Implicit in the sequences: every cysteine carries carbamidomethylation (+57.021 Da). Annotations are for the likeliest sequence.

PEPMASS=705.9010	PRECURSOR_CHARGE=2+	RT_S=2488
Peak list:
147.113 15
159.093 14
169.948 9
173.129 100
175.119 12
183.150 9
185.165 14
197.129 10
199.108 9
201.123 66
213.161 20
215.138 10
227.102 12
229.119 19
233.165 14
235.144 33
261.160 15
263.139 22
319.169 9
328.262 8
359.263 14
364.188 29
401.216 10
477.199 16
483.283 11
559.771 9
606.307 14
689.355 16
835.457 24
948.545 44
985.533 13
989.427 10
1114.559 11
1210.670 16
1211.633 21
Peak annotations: {"173.129": "a2", "201.123": "b2", "948.545": "y8", "235.144": "internal YV-CO", "364.188": "b3", "835.457": "y7", "263.139": "internal YV", "213.161": "internal VI", "229.119": "internal ID", "477.199": "internal DDFV", "1210.670": "y10", "147.113": "y1", "185.165": "internal VI-CO", "359.263": "y3"}
Putative peptide: SIYVIDDFVLVK
Match confidence: 0.99
Competing matches: -
Observed mass: 1409.787 Da

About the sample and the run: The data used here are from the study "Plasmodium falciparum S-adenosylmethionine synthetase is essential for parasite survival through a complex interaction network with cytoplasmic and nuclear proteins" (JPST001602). Protease used: trypsin. Fragmentation mode: HCD.